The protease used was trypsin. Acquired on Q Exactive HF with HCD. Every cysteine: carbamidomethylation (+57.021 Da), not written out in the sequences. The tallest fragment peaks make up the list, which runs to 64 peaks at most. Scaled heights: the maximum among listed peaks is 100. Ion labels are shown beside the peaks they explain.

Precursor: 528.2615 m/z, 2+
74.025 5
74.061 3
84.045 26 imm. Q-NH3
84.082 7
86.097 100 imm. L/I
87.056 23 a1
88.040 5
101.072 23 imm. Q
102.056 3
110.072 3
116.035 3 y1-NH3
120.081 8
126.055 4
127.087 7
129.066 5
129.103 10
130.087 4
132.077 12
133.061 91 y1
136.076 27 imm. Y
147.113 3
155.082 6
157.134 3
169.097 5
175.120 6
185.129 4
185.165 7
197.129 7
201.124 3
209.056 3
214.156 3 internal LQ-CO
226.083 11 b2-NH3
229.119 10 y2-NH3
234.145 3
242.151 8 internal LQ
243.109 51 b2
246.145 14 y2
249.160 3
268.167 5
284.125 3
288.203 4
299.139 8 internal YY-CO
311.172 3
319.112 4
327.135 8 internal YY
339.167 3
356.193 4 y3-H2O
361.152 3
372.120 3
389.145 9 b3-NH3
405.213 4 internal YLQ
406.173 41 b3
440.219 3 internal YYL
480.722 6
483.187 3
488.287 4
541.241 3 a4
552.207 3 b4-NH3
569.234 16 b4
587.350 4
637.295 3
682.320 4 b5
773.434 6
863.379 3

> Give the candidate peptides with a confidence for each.
NQYYLQLN
Reliability: 99%